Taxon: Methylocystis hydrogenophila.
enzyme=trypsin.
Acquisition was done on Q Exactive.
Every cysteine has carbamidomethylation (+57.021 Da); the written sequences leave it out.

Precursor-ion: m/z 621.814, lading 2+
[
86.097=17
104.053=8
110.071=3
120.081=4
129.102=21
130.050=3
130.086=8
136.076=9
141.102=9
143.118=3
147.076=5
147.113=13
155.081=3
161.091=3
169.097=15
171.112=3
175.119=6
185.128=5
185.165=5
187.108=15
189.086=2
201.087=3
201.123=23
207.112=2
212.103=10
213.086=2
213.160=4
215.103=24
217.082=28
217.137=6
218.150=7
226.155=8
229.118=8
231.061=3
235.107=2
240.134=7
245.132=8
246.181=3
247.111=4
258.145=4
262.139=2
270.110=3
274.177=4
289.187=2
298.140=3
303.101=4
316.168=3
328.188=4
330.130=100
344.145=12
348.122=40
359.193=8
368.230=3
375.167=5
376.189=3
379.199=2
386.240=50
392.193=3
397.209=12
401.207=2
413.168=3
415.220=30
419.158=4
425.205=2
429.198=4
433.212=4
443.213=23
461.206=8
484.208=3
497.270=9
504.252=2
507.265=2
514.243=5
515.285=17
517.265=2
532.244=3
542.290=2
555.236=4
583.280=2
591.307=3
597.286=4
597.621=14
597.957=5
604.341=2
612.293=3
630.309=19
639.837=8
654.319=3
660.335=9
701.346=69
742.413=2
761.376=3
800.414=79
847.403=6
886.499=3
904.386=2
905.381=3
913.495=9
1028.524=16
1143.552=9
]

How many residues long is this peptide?
Residues: 12.

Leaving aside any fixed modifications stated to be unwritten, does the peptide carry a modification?
No, none.

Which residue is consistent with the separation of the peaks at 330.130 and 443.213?
It works out to 113.083, which fits leucine or isoleucine (L/I) (residue mass 113.084).

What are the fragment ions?
* 330.13 = b3
* 800.41 = y8
* 701.35 = y7
* 386.24 = y4
* 415.22 = a4
* 215.10 = b2
* 443.21 = b4
* 201.12 = y2-NH3
* 129.10 = y1-H2O
* 630.31 = y6
* 515.29 = y5
* 86.10 = L/I immonium
* 1028.52 = y10
* 169.10 = internal-PA
* 187.11 = a2
* 147.11 = y1
* 344.15 = internal-DDI
* 497.27 = y5-H2O
* 141.10 = internal-PA-CO
* 1143.55 = y11
* 913.50 = y9
* 229.12 = internal-DI
* 130.09 = y1-NH3
* 240.13 = internal-PAA
* 218.15 = y2
* 185.17 = internal-IV-CO
* 213.16 = internal-IV
* 328.19 = internal-DIV
* 231.06 = internal-DD
* 298.14 = internal-EPA
* 143.12 = internal-VA-CO
* 171.11 = internal-VA
* 612.29 = y6-H2O
* 413.17 = internal-ADEP
* 368.23 = y4-H2O
* 425.21 = b4-H2O
* 289.19 = y3

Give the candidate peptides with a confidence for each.
VDDIVADEPAAK (prob. 99%)